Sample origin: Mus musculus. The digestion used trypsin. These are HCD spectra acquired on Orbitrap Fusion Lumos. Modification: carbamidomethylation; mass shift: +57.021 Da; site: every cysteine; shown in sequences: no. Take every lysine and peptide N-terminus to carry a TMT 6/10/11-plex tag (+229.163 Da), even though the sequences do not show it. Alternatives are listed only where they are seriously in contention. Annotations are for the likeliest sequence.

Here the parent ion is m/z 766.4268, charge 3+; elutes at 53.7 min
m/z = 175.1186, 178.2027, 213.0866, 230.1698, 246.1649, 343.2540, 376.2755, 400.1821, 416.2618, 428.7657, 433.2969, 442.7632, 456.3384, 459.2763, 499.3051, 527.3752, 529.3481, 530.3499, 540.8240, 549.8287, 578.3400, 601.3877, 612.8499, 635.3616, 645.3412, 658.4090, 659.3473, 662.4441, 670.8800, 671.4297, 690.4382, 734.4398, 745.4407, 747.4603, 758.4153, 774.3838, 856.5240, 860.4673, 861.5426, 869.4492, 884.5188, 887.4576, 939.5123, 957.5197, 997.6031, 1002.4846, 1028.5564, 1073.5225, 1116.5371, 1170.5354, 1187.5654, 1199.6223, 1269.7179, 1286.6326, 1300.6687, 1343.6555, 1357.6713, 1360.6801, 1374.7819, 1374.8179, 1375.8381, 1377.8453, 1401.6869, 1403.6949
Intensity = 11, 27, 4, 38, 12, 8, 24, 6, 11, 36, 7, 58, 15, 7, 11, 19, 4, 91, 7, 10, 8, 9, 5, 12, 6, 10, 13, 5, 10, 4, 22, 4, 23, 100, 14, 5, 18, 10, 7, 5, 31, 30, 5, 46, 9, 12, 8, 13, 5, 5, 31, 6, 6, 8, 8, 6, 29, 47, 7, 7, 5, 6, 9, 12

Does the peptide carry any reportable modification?
No, nothing to report.

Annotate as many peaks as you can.
mz,ion
213.09,PD internal
230.17,intact tag
343.25,b1
376.28,y1
433.30,y2
442.76,b6²⁺
456.34,b2
499.31,b7²⁺
527.38,b3
530.35,y3
540.82,b8-H2O²⁺
549.83,b8²⁺
578.34,b9²⁺
601.39,y4
635.36,b10²⁺
658.41,y5
662.44,a4
670.88,b11²⁺
690.44,b4
745.44,y6
747.46,b5
856.52,a6
860.47,y7
884.52,b6
939.51,y8-H2O
957.52,y8
997.60,b7
1028.56,y9
1199.62,y11
1269.72,b10
1300.67,y12

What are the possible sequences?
{"LIAYGHITGNAPDSGAPGK": 0.99}

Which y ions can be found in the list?
y1, y2, y3, y4, y5, y6, y7, y8, y9, y11 and y12.

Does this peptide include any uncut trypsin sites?
Zero.

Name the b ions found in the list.
b1, b2, b3, b4, b5, b6, b7, b8, b9, b10 and b11.